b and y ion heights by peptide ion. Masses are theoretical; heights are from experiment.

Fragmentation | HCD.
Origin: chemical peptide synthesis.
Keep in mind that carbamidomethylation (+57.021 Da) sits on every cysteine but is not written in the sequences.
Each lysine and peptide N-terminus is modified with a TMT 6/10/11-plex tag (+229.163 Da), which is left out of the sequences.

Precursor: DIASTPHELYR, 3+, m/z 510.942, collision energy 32
peak 175.1190 / 14 [y1+]
peak 338.1823 / 7 [y2+]
peak 345.1971 / 11 [b1+]
peak 359.1876 / 49 [y5++]
peak 407.7140 / 97 [y6++]
peak 451.2664 / 27 [y3+]
peak 458.2812 / 27 [b2+]
peak 476.2585 / 16 [b7++]
peak 529.3184 / 39 [b3+]
peak 537.2723 / 2 [y9++]
peak 540.7798 / 17 [b8++]
peak 580.3090 / 74 [y4+]
peak 593.8144 / 2 [y10++]
peak 597.3218 / 7 [b9++]
peak 616.3503 / 48 [b4+]
peak 678.8535 / 2 [b10++]
peak 717.3980 / 100 [b5+]
peak 814.4206 / 68 [y6+]
peak 915.4683 / 4 [y7+]
peak 1002.5003 / 5 [y8+]
peak 1073.5375 / 2 [y9+]

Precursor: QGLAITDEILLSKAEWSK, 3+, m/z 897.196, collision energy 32
peak 358.2288 / 92 [b1+]
peak 376.2757 / 60 [y1+]
peak 415.2502 / 34 [b2+]
peak 463.3078 / 56 [y2+]
peak 528.3343 / 67 [b3+]
peak 599.3714 / 68 [b4+]
peak 603.8660 / 28 [y6++]
peak 647.3820 / 63 [y7++]
peak 649.3871 / 79 [y3+]
peak 703.9240 / 53 [y8++]
peak 712.4555 / 65 [b5+]
peak 760.4661 / 39 [y9++]
peak 778.4297 / 43 [y4+]
peak 813.5032 / 22 [b6+]
peak 817.0081 / 29 [y10++]
peak 849.4668 / 58 [y5+]
peak 881.5294 / 100 [y11++]
peak 921.0610 / 64 [b13++]
peak 928.5301 / 62 [b7+]
peak 939.0428 / 20 [y12++]
peak 956.5796 / 42 [b14++]
peak 989.5667 / 50 [y13++]
peak 1021.1009 / 64 [b15++]
peak 1046.1088 / 24 [y14++]
peak 1057.5728 / 45 [b8+]
peak 1081.6273 / 49 [y15++]
peak 1114.1405 / 23 [b16++]
peak 1138.1693 / 11 [y16++]
peak 1166.6801 / 52 [y17++]
peak 1170.6567 / 25 [b9+]
peak 1206.7247 / 10 [y6+]
peak 1283.7408 / 14 [b10+]
peak 1293.7567 / 28 [y7+]
peak 1396.8250 / 8 [b11+]

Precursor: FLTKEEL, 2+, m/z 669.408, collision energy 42
peak 132.1019 / 2 [y1+]
peak 377.2386 / 100 [b1+]
peak 474.8178 / 8 [b4++]
peak 490.3227 / 53 [b2+]
peak 539.3391 / 24 [b5++]
peak 591.3704 / 29 [b3+]
peak 603.8604 / 18 [b6++]
peak 747.4450 / 19 [y4+]
peak 848.4927 / 39 [y5+]
peak 961.5767 / 20 [y6+]

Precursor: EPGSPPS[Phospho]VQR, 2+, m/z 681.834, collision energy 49
peak 175.1190 / 100 [y1+]
peak 303.1775 / 14 [y2+]
peak 359.2128 / 98 [b1+]
peak 402.2459 / 10 [y3+]
peak 513.2870 / 26 [b3+]
peak 600.3190 / 57 [b4+]

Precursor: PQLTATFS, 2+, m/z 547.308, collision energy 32
peak 106.0499 / 7 [y1+]
peak 253.1183 / 64 [y2+]
peak 354.1660 / 4 [y3+]
peak 455.2816 / 32 [b2+]
peak 568.3656 / 67 [b3+]
peak 669.4133 / 65 [b4+]
peak 740.4504 / 83 [b5+]
peak 841.4981 / 100 [b6+]

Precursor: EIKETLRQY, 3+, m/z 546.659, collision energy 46
peak 182.0812 / 34 [y1+]
peak 310.1397 / 5 [y2+]
peak 359.2128 / 100 [b1+]
peak 415.2810 / 62 [b3++]
peak 466.2408 / 16 [y3+]
peak 472.2969 / 40 [b2+]
peak 479.8023 / 91 [b4++]
peak 530.3262 / 68 [b5++]
peak 579.3250 / 20 [y4+]
peak 586.8682 / 33 [b6++]
peak 640.3822 / 11 [y8++]
peak 680.3726 / 42 [y5+]
peak 809.4152 / 16 [y6+]
peak 958.5974 / 6 [b4+]